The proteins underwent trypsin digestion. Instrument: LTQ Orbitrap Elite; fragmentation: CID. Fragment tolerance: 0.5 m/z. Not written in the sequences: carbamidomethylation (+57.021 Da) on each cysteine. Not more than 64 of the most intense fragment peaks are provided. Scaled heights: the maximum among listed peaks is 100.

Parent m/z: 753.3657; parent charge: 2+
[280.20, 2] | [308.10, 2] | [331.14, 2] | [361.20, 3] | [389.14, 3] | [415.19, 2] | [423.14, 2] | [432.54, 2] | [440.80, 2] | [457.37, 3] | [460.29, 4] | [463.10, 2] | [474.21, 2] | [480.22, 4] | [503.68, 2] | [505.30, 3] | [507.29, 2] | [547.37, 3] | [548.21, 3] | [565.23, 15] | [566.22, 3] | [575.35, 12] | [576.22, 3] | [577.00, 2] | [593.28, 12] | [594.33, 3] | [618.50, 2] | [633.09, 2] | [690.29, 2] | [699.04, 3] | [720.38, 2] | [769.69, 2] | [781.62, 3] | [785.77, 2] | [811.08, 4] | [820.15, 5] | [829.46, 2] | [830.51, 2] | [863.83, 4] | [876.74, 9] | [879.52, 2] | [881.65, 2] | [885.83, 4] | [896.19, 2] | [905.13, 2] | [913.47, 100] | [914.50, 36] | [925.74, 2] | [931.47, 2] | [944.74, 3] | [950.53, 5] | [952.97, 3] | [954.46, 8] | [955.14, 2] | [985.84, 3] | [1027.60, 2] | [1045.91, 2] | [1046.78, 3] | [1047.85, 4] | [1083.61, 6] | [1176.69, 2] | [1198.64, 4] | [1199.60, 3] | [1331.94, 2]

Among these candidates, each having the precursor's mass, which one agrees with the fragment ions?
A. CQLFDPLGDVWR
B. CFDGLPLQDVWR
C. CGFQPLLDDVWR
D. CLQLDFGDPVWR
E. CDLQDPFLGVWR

Chosen: B (CFDGLPLQDVWR). b and y ions with a match: 6 for A, 15 for B, 8 for C, 5 for D and 6 for E.

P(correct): 99%
Ions assigned: y(7) at 913.47; y(7)+i at 914.50; a(5) at 565.23; y(4) at 575.35; b(5) at 593.28; y(9) at 1083.61; b(4) at 480.22; y(10) at 1198.64; y(3) at 460.29; y(7)^2 at 457.37; y(2) at 361.20; b(5)+i at 594.33; y(10)+i at 1199.60; a(2) at 280.20; b(6) at 690.29; b(8) at 931.47; b(3) at 423.14; b(2) at 308.10